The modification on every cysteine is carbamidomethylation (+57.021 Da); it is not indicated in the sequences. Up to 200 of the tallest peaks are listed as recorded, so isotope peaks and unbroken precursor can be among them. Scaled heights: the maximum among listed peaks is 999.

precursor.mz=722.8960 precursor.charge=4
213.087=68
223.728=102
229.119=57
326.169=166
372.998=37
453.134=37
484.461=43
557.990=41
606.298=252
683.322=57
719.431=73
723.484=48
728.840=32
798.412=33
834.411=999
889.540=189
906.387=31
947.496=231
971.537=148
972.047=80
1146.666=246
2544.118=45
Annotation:
719.431: y6
889.540: y8 +GL
1146.666: y11 +GSI
971.537: y18 2+
606.298: b5
834.411: b7 +ID
947.496: b8 +L
213.087: int PD
229.119: int ID
326.169: int DLP
683.322: int PDLVEE
972.047: y18 2+ iso1
Ranking: {"RNSTFIDLPDLVEEIGSIGLTETLKK": "60%", "other": "40%"}

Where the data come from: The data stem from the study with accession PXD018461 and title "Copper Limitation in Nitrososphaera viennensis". Species: Nitrososphaera viennensis EN76. Recorded for this sample: strain: EN76; material: cells; treatment: copper limitation (TETA chelator); time: 13 days; extract: TRIzol protein extract. Peptides were generated by digestion with trypsin. The spectra were recorded on Q Exactive Plus. These are deconvoluted peaks, so an ion of higher charge, the precursor included, can appear at its 1+ m/z.